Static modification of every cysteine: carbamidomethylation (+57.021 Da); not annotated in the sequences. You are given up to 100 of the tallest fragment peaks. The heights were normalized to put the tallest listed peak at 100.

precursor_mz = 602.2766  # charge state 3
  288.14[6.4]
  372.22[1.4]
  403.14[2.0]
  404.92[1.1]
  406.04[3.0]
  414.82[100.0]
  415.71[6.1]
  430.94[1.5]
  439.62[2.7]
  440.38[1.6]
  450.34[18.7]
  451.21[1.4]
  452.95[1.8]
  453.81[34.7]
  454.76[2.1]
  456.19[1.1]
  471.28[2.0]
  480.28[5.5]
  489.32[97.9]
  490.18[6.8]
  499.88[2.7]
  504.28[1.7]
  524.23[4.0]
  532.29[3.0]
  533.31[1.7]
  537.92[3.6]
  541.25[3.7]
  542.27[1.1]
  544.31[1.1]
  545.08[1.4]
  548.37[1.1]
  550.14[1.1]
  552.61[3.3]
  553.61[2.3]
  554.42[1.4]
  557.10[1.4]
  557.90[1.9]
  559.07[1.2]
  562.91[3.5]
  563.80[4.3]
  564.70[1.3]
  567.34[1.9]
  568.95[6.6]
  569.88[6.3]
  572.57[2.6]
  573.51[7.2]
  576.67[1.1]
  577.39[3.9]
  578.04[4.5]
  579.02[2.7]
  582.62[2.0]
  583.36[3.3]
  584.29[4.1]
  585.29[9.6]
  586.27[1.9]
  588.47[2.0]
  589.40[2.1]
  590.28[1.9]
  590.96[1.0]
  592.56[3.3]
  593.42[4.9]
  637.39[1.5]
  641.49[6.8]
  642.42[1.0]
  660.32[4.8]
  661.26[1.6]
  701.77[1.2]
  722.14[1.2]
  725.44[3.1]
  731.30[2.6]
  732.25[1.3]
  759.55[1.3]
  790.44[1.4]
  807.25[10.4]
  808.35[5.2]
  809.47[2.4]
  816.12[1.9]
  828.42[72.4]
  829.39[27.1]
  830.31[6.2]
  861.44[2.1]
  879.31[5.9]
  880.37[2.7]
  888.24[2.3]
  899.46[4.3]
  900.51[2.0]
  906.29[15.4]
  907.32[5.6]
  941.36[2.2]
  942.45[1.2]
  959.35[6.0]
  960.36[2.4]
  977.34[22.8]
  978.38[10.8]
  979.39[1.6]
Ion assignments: y2+ = 288.14, y3+ = 403.14, y7++ = 414.82, y8++ = 450.34, b9++ = 453.81, b10++ = 489.32, y4+ = 532.29, y5+ = 660.32, y5+ iso1 = 661.26, y14++ = 725.44, y6+ = 731.30, y6+ iso1 = 732.25, b8+ = 807.25, y7+ = 828.42, y7+ iso1 = 829.39, b10-H3PO4+ = 879.31, b10-H3PO4+ iso1 = 880.37, y8+ = 899.46, y8+ iso1 = 900.51, b9+ = 906.29, b9+ iso1 = 907.32, b10-H2O+ = 959.35, b10-H2O+ iso1 = 960.36, b10+ = 977.34, b10+ iso1 = 978.38
Leading candidate: STS(+79.97)PAPADVAPAQEDLR 55%; alternatively S(+79.97)TSPAPADVAPAQEDLR 30%; alternatively ST(+79.97)SPAPADVAPAQEDLR 10%

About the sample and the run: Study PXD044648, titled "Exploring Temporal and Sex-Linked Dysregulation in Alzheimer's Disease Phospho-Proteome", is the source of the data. Sample organism: Mus musculus. Sample details: material: hippocampus; time: 9 months of age; extract: TiO2-enriched phosphopeptides. Digest: trypsin. These are CID spectra acquired on LTQ Orbitrap Elite. The fragment scans are low resolution (about ±0.5 m/z).